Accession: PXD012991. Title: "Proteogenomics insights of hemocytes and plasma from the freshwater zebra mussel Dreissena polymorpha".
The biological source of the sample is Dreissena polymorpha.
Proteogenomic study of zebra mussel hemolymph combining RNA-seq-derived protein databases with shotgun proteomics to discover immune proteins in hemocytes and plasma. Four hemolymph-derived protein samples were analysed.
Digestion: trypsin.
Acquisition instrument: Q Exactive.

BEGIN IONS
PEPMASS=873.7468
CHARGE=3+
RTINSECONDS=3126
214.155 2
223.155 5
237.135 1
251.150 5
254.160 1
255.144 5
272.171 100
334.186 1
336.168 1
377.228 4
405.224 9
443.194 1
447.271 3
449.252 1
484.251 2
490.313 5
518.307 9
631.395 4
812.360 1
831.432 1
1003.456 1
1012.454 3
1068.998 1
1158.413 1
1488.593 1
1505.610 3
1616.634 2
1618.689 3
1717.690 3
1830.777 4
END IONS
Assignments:
223.155 → int. HI-CO
237.135 → int. VH
251.150 → int. HI
254.160 → y2-H2O
255.144 → y2-NH3
272.171 → y2
334.186 → int. PVH
377.228 → a4
405.224 → b4
447.271 → int. PVHI
484.251 → y4
490.313 → a5
518.307 → b5
631.395 → b6
831.432 → y7
1830.777 → y16
Best match: APVHIITGSAGC(cam)QEDHDSFIPDPR 0.90
Modified residues: carbamidomethylation on C12
Chemical formula: C112H171N33O38S
From protein: Purple acid phosphatase (DPMN_093833, A0A9D4R239)
Taxon: Dreissena polymorpha
Precursor neutral mass: 2618.219 Da